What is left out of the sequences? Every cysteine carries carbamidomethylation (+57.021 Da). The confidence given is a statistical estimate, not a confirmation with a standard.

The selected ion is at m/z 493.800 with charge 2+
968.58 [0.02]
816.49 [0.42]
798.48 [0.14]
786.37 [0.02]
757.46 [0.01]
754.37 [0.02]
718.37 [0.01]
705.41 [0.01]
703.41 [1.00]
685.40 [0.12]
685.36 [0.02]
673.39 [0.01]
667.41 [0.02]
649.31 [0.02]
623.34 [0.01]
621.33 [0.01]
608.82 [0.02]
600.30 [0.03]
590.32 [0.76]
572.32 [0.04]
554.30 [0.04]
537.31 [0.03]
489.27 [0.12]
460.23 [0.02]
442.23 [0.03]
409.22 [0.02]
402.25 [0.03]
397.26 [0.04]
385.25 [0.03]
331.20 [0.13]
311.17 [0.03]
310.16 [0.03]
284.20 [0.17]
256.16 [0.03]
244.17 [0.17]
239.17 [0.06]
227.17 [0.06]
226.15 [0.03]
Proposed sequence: GLILTSASPK, secure, 99%
Molecular formula: C44H79N11O14 | Monoisotopic mass: 985.5808 Da | Explained intensity: 67% | Bonds covered: 5 of 9 | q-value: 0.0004 | Neutral mass: 985.585 Da
Annotated peaks: y2-H2O (226.15), y2 (244.17), b3 (284.20), y3 (331.20), y5 (489.27), y6 (590.32), y7 (703.41), y8-H2O (798.48)

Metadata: The sample derives from Xenopus laevis. The sample: material: chromatin immunoprecipitate from sperm nuclei replicated in egg extract; extract: formaldehyde cross-linked chromatin immunoprecipitation, in-gel tryptic digest. Protease for the digest: trypsin. The measurements were made on TripleTOF 4600.